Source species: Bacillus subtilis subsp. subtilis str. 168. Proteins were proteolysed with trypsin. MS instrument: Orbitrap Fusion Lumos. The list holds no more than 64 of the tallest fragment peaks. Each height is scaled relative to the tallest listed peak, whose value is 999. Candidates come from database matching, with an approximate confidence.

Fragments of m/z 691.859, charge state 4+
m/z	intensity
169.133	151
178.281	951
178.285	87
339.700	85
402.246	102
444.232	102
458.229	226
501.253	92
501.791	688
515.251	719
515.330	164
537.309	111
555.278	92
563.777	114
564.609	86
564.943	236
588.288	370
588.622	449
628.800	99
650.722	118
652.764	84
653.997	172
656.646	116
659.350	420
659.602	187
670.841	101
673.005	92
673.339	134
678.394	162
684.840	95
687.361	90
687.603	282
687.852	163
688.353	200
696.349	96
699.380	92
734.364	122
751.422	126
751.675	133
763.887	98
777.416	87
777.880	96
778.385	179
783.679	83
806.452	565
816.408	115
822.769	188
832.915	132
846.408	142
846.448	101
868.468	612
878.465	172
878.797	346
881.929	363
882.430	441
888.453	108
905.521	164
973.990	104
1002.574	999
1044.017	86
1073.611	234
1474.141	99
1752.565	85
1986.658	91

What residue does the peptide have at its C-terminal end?
R (arginine).

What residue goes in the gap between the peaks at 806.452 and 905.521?
For a gap of 99.069, the match is valine (V), with residue mass 99.068.

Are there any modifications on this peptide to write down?
No reportable modification.

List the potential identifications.
1. MPAHLLDHNPELWHAPVGAYLVQR | 0.99

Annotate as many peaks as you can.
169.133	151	?
178.281	951	?
178.285	87	?
339.700	85	y5(2+)
402.246	102	y3
444.232	102	?
458.229	226	b8(2+)
501.253	92	?
501.791	688	y9(2+)
515.251	719	b9(2+)
515.330	164	y4
537.309	111	y10(2+)
555.278	92	?
563.777	114	b10(2+)
564.609	86	b14(3+)
564.943	236	?
588.288	370	b15(3+)
588.622	449	b15(3+) iso1
628.800	99	?
650.722	118	?
652.764	84	?
653.997	172	?
656.646	116	?
659.350	420	?
659.602	187	?
670.841	101	?
673.005	92	?
673.339	134	?
678.394	162	y5
684.840	95	b12(2+)
687.361	90	parent-18(4+)
687.603	282	parent-17(4+)
687.852	163	parent-17(4+) iso1
688.353	200	?
696.349	96	b19(3+)
699.380	92	?
734.364	122	int. PELWHA
751.422	126	?
751.675	133	?
763.887	98	?
777.416	87	?
777.880	96	b13(2+)
778.385	179	b7
783.679	83	?
806.452	565	y7
816.408	115	?
822.769	188	?
832.915	132	?
846.408	142	b14(2+)
846.448	101	?
868.468	612	y15(2+)
878.465	172	y23(3+)
878.797	346	y23(3+) iso1
881.929	363	b15(2+)
882.430	441	b15(2+) iso1
888.453	108	?
905.521	164	y8
973.990	104	?
1002.574	999	y9
1044.017	86	b19(2+)
1073.611	234	y10
1474.141	99	?
1752.565	85	?
1986.658	91	?

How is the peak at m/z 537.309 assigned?
Peak m/z 537.309 -> y10(2+): the last 10 residues (APVGAYLVQR), charge 2+.

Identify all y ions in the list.
y3, y4, y5, y7, y8, y9, y10, y15 and y23.

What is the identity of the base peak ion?
Assignment for m/z 1002.574: y9, i.e. the last 9 residues (PVGAYLVQR), charge 1+.